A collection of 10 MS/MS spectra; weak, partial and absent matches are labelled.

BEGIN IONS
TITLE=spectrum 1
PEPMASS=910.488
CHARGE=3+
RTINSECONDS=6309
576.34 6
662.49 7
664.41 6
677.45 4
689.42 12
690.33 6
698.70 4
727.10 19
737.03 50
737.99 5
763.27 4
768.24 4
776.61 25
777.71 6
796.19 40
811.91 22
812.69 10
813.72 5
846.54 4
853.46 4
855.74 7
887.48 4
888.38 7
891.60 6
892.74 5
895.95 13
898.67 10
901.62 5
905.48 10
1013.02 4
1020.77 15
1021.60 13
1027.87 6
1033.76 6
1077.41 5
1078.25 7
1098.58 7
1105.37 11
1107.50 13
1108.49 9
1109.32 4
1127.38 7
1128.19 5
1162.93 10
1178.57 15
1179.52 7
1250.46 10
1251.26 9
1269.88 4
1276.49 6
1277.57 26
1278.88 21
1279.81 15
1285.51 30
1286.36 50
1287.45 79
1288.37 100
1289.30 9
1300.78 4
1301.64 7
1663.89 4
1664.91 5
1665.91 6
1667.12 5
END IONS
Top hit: [+304.2071]-TEELNK[+304.2071]EVASN[+0.9840]SELVQSSR
Match probability: 0.95
Mods: a TMTpro tag on the N-terminus, a TMTpro tag on K6 and deamidation on N11; Matched intensity: 26%; Cleavages seen: 11 of 18; Protein match: Keratin, type I cytoskeletal 16 (KRT16, P08779); Residues the ladder does not order: L4-N5, S12-E13, V15-R19
Fragment assignments:
576.34: y5
662.49: b6 2+
664.41: b3
689.42: y6
690.33: y6 isotope
727.10: b7 2+
776.61: b8 2+
811.91: b9 2+
846.54: b10-H2O 2+
855.74: b10 2+
887.48: y8-H2O
891.60: b5
905.48: y8
1033.76: y16 2+
1107.50: y10
1108.49: y10 isotope
1162.93: y18 2+
1178.57: y11
1179.52: y11 isotope
1277.57: y12

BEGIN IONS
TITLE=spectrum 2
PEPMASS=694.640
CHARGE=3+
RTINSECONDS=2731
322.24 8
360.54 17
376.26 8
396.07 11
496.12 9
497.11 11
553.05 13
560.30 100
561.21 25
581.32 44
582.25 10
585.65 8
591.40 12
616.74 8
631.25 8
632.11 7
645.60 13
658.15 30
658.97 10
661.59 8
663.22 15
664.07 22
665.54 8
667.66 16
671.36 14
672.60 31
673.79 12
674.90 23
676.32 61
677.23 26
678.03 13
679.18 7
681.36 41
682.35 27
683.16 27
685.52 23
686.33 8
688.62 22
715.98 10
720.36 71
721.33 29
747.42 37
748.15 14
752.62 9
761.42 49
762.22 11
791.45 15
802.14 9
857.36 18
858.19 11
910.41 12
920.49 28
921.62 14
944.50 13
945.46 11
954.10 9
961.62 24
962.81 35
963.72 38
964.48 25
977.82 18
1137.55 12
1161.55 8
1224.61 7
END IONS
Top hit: [+304.2071]-ASQEAEGC[+57.0215]SHC[+57.0215]PSNSR via the M+1 peak
Match probability: 0.99
Mods: a TMTpro tag on the N-terminus, carbamidomethylation on C8 and carbamidomethylation on C11; Matched intensity: 41%; Cleavages seen: 9 of 15; Protein match: Ephrin type-B receptor 1 (EPHB1, P54762); Residues the ladder does not order: A1-Q3, E4-A5, H10-C11, P12-N14
Fragment assignments:
553.05: y9 2+
560.30: y5
561.21: y5 isotope
581.32: y10 2+
591.40: b3
681.36: y12 2+ or b10 2+
688.62: parent-H2O 3+
720.36: y6 or b4
761.42: b11 2+
791.45: b5
857.36: y7
858.19: y7 isotope
910.41: b14 2+
920.49: b6
921.62: b6 isotope
944.50: y8
954.10: b15 2+
1137.55: b8
1161.55: y10
1224.61: b9

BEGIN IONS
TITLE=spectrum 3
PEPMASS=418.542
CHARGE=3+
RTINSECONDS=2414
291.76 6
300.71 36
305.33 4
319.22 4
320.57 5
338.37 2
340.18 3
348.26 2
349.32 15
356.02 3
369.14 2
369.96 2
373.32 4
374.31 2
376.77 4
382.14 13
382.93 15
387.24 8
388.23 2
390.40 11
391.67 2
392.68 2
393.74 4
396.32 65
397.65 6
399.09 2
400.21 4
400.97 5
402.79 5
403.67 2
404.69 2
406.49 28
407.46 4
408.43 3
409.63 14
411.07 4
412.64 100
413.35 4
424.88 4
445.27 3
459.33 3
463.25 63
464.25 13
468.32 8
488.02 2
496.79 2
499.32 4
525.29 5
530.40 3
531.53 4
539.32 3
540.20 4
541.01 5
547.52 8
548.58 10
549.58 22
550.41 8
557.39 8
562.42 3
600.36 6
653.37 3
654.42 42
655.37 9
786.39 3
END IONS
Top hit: [+304.2071]-YGQ[+0.9840]HGSGSR
Match probability: 0.99
Mods: a TMTpro tag on the N-terminus and deamidation on Q3; Matched intensity: 55%; Cleavages seen: 5 of 8; Protein match: Hornerin (HRNR, Q86YZ3); Residues the ladder does not order: G5-S6, G7-R9
Fragment assignments:
300.71: y6 2+
319.22: y3
393.74: y8 2+
396.32: b4 2+
412.64: parent-H2O 3+
463.25: y5
464.25: y5 isotope
468.32: b1 or b6 2+
525.29: b2
600.36: y6
654.42: b3
655.37: b3 isotope
786.39: y8

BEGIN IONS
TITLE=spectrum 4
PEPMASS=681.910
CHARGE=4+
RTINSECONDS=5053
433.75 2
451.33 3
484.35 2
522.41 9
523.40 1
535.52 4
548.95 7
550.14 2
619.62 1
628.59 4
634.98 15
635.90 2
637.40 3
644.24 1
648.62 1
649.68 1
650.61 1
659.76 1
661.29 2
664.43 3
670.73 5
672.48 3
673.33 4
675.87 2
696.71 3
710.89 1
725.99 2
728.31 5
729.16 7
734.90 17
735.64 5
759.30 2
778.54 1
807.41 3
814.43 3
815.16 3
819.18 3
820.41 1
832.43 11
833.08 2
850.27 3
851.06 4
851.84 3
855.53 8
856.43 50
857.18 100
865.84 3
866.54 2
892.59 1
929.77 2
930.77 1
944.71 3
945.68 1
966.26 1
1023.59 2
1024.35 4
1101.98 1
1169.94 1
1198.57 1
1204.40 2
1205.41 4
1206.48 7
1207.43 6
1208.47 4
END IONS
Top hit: [+304.2071]-K[+304.2071]ETEGDVTSVK[+304.2071]DAK[+304.2071] via the M+1 peak
Match probability: 0.99
Mods: a TMTpro tag on the N-terminus, a TMTpro tag on K1, a TMTpro tag on K11 and a TMTpro tag on K14; Matched intensity: 16%; Cleavages seen: 6 of 13; Protein match: T-complex protein 1 subunit theta (CCT8, P50990); Residues the ladder does not order: K1-E2, T3-E4, G5-D6, V7-K11
Fragment assignments:
451.33: y1
522.41: y2
523.40: y2 isotope
548.95: b4 2+
634.98: b6 2+
637.40: y3
734.90: b8 2+ or b12 3+
814.43: y10 2+
866.54: b2

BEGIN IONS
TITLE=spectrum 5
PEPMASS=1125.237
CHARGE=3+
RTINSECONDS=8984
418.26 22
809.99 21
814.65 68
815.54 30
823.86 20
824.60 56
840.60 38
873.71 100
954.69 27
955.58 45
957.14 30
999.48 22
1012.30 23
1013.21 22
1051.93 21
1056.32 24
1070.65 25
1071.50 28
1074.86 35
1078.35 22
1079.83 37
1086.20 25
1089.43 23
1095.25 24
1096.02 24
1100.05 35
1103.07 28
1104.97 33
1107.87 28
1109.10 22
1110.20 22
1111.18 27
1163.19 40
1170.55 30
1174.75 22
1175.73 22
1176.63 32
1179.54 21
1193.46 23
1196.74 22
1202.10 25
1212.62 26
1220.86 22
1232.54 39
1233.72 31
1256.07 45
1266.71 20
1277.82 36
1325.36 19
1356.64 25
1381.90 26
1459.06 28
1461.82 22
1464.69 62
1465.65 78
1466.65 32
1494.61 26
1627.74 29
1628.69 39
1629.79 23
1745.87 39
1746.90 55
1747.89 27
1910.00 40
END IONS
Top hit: [+304.2071]-IPIIVGDYGPMWVYPTSTFDC[+57.0215]VVADPR via the M+1 peak
Match probability: 0.90
Mods: a TMTpro tag on the N-terminus and carbamidomethylation on C21; Matched intensity: 27%; Cleavages seen: 9 of 26; Protein match: Sorting nexin-9 (SNX9, Q9Y5X1); Residues the ladder does not order: P2-V5, G6-G9, P10-M11, W12-V13, P15-T16, F19-R27
Fragment assignments:
418.26: b1
814.65: y14 2+
840.60: b5
873.71: b13 2+
957.14: y16 2+
1078.35: y9
1179.54: y10
1212.62: b19-H2O 2+
1232.54: b9
1233.72: b9 isotope
1266.71: y11
1464.69: y13
1627.74: y14
1745.87: b13

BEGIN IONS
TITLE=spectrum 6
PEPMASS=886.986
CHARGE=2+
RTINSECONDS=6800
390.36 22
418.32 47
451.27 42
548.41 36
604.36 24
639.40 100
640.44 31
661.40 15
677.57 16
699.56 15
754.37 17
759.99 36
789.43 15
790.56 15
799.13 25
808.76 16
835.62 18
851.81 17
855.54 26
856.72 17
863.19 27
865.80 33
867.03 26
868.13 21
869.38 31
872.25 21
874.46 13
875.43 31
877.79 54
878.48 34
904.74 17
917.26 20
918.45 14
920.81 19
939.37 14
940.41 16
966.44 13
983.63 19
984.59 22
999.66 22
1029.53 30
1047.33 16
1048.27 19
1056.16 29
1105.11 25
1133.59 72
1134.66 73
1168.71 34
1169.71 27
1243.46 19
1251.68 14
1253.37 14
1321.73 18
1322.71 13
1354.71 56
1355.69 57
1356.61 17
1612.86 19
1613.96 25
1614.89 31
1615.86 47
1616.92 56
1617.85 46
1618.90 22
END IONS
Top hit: [+304.2071]-IWGQQTDGMK[+304.2071] via the M+1 peak
Match probability: 0.90
Mods: a TMTpro tag on the N-terminus and a TMTpro tag on K10; Matched intensity: 39%; Cleavages seen: 8 of 9; Protein match: A-kinase anchor protein 9 (AKAP9, Q99996); Residues the ladder does not order: G8-M9
Fragment assignments:
390.36: a1
418.32: b1
451.27: y1
604.36: b2
639.40: y3
640.44: y3 isotope
661.40: b3
754.37: y4
789.43: b4
855.54: y5
856.72: y5 isotope
877.79: parent-H2O 2+
983.63: y6
1133.59: b7
1168.71: y8
1169.71: y8 isotope
1321.73: b9
1322.71: b9 isotope
1354.71: y9
1355.69: y9 isotope

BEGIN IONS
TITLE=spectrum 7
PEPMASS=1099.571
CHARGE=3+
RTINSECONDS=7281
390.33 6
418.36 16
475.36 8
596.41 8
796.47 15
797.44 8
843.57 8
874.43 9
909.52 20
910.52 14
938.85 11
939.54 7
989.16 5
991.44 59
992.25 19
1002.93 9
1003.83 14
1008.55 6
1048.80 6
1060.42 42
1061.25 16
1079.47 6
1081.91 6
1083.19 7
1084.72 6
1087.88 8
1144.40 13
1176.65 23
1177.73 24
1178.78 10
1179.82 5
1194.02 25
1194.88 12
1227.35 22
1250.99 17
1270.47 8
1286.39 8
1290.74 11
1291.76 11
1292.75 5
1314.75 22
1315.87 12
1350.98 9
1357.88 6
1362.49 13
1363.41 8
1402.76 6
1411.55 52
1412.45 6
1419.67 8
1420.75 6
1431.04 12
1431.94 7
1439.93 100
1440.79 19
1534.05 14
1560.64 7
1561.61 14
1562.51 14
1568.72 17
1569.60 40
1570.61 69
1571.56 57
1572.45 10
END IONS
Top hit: [+304.2071]-IGPPSSPSATDK[+304.2071]EEN[+0.9840]PAVLAENC[+57.0215]FR via the M+1 peak
Match probability: 0.90
Mods: a TMTpro tag on the N-terminus, a TMTpro tag on K12, deamidation on N15 and carbamidomethylation on C23; Matched intensity: 53%; Cleavages seen: 15 of 24; Protein match: Protein EFR3 homolog A (EFR3A, Q14156); Residues the ladder does not order: P3-S6, P7-D11, N22-F24
Fragment assignments:
390.33: a1
418.36: b1
475.36: b2
596.41: y4
796.47: y6
797.44: y6 isotope
843.57: b6
874.43: b12 2+
909.52: y7
910.52: y7 isotope
938.85: b13 2+
991.44: y14 2+
1002.93: b14 2+
1008.55: y8
1060.42: b15 2+
1079.47: y9
1176.65: y10
1194.02: b18 2+
1227.35: y19 2+
1250.99: b19 2+
1286.39: b20 2+
1291.76: y11
1292.75: y11 isotope
1314.75: b11
1315.87: b11 isotope
1350.98: b21 2+
1411.55: y23 2+
1439.93: y24 2+
1561.61: b24 2+

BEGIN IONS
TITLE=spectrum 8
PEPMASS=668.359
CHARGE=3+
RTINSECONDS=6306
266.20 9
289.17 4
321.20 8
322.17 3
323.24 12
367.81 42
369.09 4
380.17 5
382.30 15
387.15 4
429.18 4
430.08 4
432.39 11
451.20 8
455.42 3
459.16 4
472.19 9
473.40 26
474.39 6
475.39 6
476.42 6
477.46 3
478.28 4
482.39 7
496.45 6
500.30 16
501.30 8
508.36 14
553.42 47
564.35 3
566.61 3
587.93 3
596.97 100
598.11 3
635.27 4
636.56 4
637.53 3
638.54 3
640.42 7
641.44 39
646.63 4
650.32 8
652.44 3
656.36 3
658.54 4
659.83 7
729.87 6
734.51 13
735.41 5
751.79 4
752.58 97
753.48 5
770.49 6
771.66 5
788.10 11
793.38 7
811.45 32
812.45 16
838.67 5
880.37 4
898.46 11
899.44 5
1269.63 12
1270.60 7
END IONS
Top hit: IDVTAPDVSIEEPEGK[+304.2071]
Match probability: 0.99
Mods: a TMTpro tag on K16; Matched intensity: 62%; Cleavages seen: 9 of 15; Protein match: Neuroblast differentiation-associated protein AHNAK (AHNAK, Q09666); Residues the ladder does not order: I1-V3, P6-V8, I10-E11, P13-E14
Fragment assignments:
367.81: y4 2+
429.18: b4
432.39: y5 2+
451.20: y1
500.30: b5
508.36: y2
553.42: y7 2+
596.97: y8 2+
734.51: y4
735.41: y4 isotope
752.58: y11 2+
788.10: y12 2+
793.38: b8-H2O
811.45: b8
812.45: b8 isotope
838.67: y13 2+
898.46: b9
899.44: b9 isotope
1269.63: b12
1270.60: b12 isotope

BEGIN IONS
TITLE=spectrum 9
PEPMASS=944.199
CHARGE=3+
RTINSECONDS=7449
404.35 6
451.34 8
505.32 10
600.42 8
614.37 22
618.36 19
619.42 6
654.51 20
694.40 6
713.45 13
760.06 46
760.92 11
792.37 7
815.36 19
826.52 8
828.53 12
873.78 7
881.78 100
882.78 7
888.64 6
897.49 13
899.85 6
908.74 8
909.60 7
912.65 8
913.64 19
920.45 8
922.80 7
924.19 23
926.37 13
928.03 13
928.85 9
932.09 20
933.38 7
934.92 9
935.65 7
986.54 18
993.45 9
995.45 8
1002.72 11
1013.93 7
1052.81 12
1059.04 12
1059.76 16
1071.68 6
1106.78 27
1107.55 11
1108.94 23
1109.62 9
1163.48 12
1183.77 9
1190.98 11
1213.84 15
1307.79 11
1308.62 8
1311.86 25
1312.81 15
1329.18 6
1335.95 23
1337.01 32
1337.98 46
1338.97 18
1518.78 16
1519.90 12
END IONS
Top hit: [+304.2071]-VTLPLQGGIQPNPSHC[+57.0215]LVYK[+304.2071] via the M+1 peak
Match probability: 0.45
Could also be: [+304.2071]-VTLPLQGGIQ[+0.9840]PNPSHC[+57.0215]LVYK[+304.2071], 0.35; [+304.2071]-VTLPLQGGIQPN[+0.9840]PSHC[+57.0215]LVYK[+304.2071], 0.10
Deamidation and a 13C precursor both add about 1 Da.
Protein match: Nephrocystin-4 (NPHP4, O75161)
Fragment assignments (first sequence):
404.35: b1
451.34: y1
505.32: b2
600.42: b3-H2O
614.37: y2
618.36: b3
619.42: b3 isotope
654.51: y8 2+
713.45: y3
760.06: y10 2+
826.52: y4
828.53: b5
913.64: b15-H2O 2+
922.80: b15 2+
986.54: y5
1002.72: b16 2+
1059.04: b17 2+
1106.78: y17 2+
1108.94: b18 2+
1163.48: y18 2+
1183.77: b9
1213.84: y19 2+
1307.79: y8
1308.62: y8 isotope
1311.86: b10
1312.81: b10 isotope
1518.78: y10
1519.90: y10 isotope

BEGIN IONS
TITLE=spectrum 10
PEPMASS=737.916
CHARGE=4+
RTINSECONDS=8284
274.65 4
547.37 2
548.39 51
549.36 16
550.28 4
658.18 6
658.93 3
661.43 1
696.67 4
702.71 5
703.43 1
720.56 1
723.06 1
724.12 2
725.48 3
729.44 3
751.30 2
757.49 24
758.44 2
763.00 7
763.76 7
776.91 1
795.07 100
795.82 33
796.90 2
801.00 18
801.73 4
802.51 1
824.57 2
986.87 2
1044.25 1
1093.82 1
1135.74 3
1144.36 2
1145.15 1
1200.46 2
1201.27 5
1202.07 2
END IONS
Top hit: [+304.2071]-FSMPGFK[+304.2071]GEGPEVDVTLPK[+304.2071] via the M+1 peak
Match probability: 0.90
Mods: a TMTpro tag on the N-terminus, a TMTpro tag on K7 and a TMTpro tag on K19; Matched intensity: 54%; Cleavages seen: 4 of 18; Protein match: Neuroblast differentiation-associated protein AHNAK (AHNAK, Q09666); Residues the ladder does not order: F1-K7, G8-E9, G10-V13, D14-L17, P18-K19
Fragment assignments:
274.65: y2 2+
548.39: y2
549.36: y2 isotope
702.71: b7 2+
795.07: b9 2+
986.87: b13 2+

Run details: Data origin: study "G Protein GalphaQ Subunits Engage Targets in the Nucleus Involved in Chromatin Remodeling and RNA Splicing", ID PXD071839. Sample: Homo sapiens. Biotin labeling (500 µM, 1 h), streptavidin pulldown, on-bead trypsin digestion, TMT10plex labeling, high-pH reversed-phase fractionation into 8 fractions; nano-LC C18 on Orbitrap Fusion with multinotch SPS-MS3; Proteome Discoverer 2.4. Experimental condition: strain: HEK293A; material: cells; extract: streptavidin pulldown of biotinylated proteins; multiplexed conditions: Galphaq(Q209L)-TurboID, Galphaq(wild type)-TurboID, TurboID-CaaX control. Digestion of the proteins employed trypsin. The measurements used Orbitrap Fusion as the mass spectrometer and CID for fragmentation. Expect fragment mass errors of up to 0.5 m/z.